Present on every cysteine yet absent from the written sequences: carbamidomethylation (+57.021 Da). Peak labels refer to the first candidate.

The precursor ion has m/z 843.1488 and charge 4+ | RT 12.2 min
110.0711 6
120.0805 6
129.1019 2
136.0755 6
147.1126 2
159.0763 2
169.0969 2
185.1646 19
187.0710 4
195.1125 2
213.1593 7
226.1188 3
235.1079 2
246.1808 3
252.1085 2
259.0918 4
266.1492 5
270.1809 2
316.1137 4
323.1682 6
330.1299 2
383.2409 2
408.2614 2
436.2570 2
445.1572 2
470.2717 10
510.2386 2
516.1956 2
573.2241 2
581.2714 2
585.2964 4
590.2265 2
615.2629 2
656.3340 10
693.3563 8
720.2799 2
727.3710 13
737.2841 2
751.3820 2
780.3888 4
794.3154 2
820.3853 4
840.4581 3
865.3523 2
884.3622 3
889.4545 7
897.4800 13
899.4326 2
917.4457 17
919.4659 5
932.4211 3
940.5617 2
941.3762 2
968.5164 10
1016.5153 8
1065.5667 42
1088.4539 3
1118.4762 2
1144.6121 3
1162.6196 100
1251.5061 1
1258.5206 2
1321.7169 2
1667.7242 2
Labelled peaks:
m/z 147.1126: y1
m/z 246.1808: y2
m/z 383.2409: y3
m/z 470.2717: y4
m/z 585.2964: y5
m/z 656.3340: y6
m/z 727.3710: y7
m/z 840.4581: y8
m/z 897.4800: y9
m/z 968.5164: y10
m/z 1065.5667: y11
m/z 1162.6196: y12
m/z 213.1593: b2
m/z 270.1809: b3
m/z 129.1019: y1-H2O
m/z 1144.6121: y12-H2O
m/z 185.1646: a2
m/z 159.0763: internal GT
m/z 169.0969: internal PA
m/z 187.0710: internal GE
m/z 195.1125: internal PP
m/z 226.1188: internal PAG
m/z 235.1079: internal YA
m/z 259.0918: internal EE
m/z 266.1492: internal PPA
m/z 316.1137: internal GEE
m/z 323.1682: internal PPAG
m/z 330.1299: internal EEA
m/z 436.2570: internal PPAGL
m/z 445.1572: internal GEEE
m/z 110.0711: Imm-H
m/z 120.0805: Imm-F
m/z 136.0755: Imm-Y
Top hit: LVGEEEAGFGECDKFFYAGTPPAGLAADSHVK
Confidence: probable
Alternative assignments: n/a
Calculated mass: 3368.5660 Da
Precursor mass error: +0.0 ppm
Measured neutral mass: 3368.566 Da

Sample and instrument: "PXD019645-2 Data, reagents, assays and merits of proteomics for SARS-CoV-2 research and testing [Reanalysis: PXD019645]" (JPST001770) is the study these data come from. Digestion of the proteins employed trypsin. Instrument | Orbitrap Fusion Lumos.